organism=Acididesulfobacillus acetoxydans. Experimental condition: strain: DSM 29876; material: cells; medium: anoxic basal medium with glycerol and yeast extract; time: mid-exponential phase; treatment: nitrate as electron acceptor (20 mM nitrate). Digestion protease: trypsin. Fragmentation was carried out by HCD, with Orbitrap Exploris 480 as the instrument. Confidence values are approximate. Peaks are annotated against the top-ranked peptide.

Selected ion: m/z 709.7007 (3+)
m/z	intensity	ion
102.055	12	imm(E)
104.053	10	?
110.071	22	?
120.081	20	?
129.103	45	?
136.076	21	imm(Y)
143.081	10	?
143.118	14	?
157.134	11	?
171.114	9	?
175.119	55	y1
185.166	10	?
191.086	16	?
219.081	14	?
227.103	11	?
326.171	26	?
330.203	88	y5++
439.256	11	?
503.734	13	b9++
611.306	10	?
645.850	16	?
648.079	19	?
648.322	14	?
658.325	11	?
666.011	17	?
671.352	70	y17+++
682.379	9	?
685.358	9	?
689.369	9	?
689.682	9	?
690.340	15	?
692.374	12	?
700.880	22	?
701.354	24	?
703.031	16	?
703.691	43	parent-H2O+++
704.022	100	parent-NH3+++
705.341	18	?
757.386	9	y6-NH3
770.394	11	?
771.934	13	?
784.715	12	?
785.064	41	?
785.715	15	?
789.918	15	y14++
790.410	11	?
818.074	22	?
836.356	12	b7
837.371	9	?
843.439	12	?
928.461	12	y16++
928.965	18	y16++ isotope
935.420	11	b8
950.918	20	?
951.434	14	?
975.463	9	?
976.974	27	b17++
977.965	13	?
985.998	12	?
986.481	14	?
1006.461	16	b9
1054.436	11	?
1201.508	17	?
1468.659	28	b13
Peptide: DRNYSEAVAYAIDKEARR
Match confidence: 90%
Modifications: none; Error: +14.0 ppm; Explained intensity: 43%; Backbone bonds with an ion: 8 of 17; Protein match: ATP-dependent zinc metalloprotease FtsH (ftsH, A0A8S0W6J9); Protein positions: 537-554; Observed mass: 2126.080 Da